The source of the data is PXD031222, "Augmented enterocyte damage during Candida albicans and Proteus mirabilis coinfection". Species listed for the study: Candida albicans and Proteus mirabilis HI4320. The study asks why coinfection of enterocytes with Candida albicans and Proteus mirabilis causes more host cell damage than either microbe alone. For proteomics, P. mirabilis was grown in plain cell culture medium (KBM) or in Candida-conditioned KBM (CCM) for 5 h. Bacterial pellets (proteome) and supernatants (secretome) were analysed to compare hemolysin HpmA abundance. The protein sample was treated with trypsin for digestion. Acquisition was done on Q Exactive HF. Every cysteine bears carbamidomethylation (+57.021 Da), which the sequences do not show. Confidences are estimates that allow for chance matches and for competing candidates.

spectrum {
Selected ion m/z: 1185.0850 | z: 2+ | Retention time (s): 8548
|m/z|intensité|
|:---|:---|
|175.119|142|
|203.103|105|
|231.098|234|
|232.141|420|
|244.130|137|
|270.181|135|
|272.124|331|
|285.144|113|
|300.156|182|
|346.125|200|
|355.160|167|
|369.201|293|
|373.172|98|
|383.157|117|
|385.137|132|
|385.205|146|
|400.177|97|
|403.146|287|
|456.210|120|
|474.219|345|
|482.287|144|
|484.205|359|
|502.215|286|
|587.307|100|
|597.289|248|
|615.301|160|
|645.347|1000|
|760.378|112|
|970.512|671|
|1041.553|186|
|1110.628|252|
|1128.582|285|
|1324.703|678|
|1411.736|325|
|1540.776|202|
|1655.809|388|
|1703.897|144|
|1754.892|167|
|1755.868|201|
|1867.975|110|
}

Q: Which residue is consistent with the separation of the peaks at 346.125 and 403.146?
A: Delta = 57.021; match: glycine (G) (residue mass 57.021).

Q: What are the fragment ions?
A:
175.119  y(1)
203.103  a(2)
231.098  b(2)
232.141  y(2)
270.181  int GVL
272.124  int DGV
346.125  b(3)
369.201  y(3)
385.137  b(4)-H2O
403.146  b(4)
474.219  a(5)
482.287  y(4)
484.205  b(5)-H2O
502.215  b(5)
587.307  a(6)
597.289  b(6)-H2O
615.301  b(6)
645.347  y(5)
760.378  y(6)
970.512  y(8)
1041.553  y(9)
1128.582  y(10)
1324.703  y(12)
1411.736  y(13)
1540.776  y(14)
1655.809  y(15)
1867.975  y(17)

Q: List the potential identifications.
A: TEDGVLVDESPVSAPLDYLHGR
Confidence in the match: near certain
Other possibilities: none

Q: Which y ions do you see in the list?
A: y1, y2, y3, y4, y5, y6, y8, y9, y10, y12, y13, y14, y15 and y17.

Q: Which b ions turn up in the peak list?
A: b2, b3, b4, b5 and b6.

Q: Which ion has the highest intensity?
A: For m/z 645.347, the assignment is y(5): the last 5 residues (YLHGR), charge 1+.

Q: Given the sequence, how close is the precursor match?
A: Error +0.3 ppm vs. calculated m/z 1185.0846.